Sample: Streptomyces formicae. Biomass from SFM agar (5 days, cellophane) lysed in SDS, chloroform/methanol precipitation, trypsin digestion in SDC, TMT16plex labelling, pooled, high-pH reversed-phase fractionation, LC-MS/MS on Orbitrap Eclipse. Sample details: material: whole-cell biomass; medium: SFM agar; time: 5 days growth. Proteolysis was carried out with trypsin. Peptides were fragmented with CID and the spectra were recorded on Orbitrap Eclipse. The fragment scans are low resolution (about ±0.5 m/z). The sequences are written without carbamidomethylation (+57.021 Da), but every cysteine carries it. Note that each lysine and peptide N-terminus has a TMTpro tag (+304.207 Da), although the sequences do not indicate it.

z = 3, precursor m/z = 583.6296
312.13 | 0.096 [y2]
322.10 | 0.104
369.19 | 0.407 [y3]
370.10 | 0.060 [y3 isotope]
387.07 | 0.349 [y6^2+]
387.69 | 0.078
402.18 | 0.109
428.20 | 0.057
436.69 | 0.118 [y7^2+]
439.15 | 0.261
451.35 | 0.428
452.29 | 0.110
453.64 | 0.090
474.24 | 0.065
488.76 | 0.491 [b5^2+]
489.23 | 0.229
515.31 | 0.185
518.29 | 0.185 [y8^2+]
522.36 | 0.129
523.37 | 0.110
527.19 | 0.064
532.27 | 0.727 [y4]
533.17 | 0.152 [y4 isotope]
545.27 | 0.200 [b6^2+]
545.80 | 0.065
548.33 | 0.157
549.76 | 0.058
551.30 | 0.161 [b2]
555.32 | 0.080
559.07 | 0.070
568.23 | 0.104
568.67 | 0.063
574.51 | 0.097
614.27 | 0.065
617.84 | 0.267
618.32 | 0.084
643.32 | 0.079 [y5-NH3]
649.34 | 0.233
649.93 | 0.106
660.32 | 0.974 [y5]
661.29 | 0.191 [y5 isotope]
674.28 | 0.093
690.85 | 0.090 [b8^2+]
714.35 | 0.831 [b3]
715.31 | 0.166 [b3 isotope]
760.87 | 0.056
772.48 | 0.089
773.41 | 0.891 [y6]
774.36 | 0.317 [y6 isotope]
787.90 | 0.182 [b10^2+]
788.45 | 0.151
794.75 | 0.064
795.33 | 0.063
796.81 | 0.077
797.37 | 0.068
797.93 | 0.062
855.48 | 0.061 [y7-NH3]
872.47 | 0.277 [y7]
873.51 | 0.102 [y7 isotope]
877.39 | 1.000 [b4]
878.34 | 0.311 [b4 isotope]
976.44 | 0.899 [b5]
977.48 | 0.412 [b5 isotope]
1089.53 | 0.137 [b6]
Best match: DMYYVIQYGHR [high]
Mods: only the fixed ones
Mass error: -0.4 ppm
Share of listed intensity explained: 70%
Cleavages seen: 9 of 10
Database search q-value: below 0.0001
Protein: N-acetylmuramoyl-L-alanine amidase (KY5_7686c, A0A291QMJ0)
Taxon: Streptomyces formicae